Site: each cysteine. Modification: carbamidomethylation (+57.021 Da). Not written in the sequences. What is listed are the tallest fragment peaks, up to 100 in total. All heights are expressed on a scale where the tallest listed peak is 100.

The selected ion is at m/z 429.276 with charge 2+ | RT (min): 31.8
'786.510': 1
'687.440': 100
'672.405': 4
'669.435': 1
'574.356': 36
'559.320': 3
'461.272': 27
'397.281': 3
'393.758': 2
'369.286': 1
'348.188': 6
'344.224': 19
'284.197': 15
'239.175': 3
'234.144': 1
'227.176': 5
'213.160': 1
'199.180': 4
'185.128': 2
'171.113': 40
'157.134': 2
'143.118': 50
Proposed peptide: AVLLINSK
Estimated probability: 99%
PTMs: none
Molecular formula: C39H72N10O11
Backbone bonds with an ion: 6 of 7
Order not fixed by the main ion series: S7-K8
Peak identities: 234.144 y2; 348.188 y3; 461.272 y4; 574.356 y5; 687.440 y6; 344.224 y6^2; 786.510 y7; 393.758 y7^2; 171.113 b2; 284.197 b3; 397.281 b4; 669.435 y6-18; 143.118 a2; 369.286 a4; 199.180 internal LL-28; 213.160 internal VL; 227.176 internal LL

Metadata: Recorded for this sample: run type: standard. The peptide ions were fragmented by HCD. The sample consists of synthetic peptides.